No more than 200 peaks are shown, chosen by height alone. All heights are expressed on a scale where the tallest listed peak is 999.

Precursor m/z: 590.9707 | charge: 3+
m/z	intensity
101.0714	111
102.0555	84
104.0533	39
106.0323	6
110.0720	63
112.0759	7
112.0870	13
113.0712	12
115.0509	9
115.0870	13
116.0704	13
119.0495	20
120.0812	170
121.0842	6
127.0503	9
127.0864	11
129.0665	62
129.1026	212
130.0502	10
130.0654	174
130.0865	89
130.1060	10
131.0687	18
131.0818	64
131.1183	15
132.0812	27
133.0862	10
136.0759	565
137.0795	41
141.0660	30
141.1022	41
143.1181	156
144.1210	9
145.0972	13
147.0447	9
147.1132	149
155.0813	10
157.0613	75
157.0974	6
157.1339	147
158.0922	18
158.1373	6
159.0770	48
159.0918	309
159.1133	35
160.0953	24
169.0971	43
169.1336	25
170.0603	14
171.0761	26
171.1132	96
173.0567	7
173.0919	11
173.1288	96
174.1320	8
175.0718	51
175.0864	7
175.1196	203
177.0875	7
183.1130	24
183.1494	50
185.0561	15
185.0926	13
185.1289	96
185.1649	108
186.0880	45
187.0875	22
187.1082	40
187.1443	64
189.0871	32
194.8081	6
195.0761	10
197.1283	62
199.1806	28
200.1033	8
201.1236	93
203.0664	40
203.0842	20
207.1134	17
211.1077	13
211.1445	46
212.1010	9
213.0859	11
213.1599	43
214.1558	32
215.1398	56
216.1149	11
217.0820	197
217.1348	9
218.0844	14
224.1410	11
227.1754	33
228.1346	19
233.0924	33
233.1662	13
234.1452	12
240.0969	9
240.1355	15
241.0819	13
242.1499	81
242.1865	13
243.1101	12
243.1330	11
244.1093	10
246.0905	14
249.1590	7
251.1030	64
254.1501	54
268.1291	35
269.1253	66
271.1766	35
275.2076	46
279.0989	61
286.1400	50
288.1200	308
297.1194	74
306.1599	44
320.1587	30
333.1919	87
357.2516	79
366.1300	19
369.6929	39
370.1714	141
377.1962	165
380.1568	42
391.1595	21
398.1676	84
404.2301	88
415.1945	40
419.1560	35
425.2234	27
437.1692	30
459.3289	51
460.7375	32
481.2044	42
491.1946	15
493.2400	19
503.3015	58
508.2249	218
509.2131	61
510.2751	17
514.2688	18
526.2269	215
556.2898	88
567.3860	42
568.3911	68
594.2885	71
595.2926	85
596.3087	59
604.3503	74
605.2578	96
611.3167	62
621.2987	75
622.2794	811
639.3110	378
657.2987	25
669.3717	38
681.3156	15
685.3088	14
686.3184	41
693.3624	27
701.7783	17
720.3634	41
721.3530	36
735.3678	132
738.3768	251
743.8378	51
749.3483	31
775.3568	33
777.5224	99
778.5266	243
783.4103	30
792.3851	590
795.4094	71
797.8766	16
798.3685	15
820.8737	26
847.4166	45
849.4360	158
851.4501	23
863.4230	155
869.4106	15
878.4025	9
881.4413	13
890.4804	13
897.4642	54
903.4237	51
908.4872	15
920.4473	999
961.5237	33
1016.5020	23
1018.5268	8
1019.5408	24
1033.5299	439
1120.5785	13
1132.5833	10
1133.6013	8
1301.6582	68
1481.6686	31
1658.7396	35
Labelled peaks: imm(Q) (101.0714), imm(M) (104.0533), imm(R-NH3) (112.0870), int(GA) (129.0665), a2+ (131.0818), b2-H2O+ (141.0660), int(IG-CO) (143.1181), int(IG-CO) isotope (144.1210), y1-NH3+ (158.0922), b2+ (159.0770), int(IG) (171.1132), y1+ (175.1196), int(IV-CO) (185.1649), int(GAG) (186.0880), int(AQ) (200.1033), int(MA) (203.0842), int(IV) (213.1599), int(QI-CO) (214.1558), int(IN) (228.1346), int(D[Dehydrated]AA) (240.0969), int(QI) (242.1499), int(NM) (246.0905), int(GD[Dehydrated]AA) (297.1194), y2+ (306.1599), a5+ (370.1714), y3+ (377.1962), b5-H2O+ (380.1568), b5+ (398.1676), b6+ (526.2269), y5-NH3+ (605.2578), a7+ (611.3167), b7-H2O+ (621.2987), y5+ (622.2794), b7+ (639.3110), b8-H2O+ (720.3634), b8-NH3+ (721.3530), y6+ (735.3678), b8+ (738.3768), y7-NH3+ (775.3568), y7+ (792.3851), y8+ (863.4230), b10-H2O+ (890.4804), y9-NH3+ (903.4237), b10+ (908.4872), y9+ (920.4473), b11-H2O+ (961.5237), y10-NH3+ (1016.5020), b12-H2O+ (1018.5268), y10+ (1033.5299)
Ranked matches:
- TGD[Dehydrated]AAQIVIGAGINMAMR	0.85
- other	0.15
Elemental formula: C74H127N23O23S2
Calculated monoisotopic mass: 1769.8917 Da
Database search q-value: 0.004
From protein: Bifunctional ligase/repressor BirA (birA, P06709)
Location: 195-212
Stretches of unproven order: T1-G2, D3-A5, N14-M15

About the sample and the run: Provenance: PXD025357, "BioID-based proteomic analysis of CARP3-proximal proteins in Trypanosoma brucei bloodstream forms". Organism: Trypanosoma brucei. The sample: material: cells; time: bloodstream form. Protein digestion was performed with trypsin. Instrument: Q Exactive. Peaks come from MaxQuant's processed lists, in which most multiply charged fragments are given as 1+.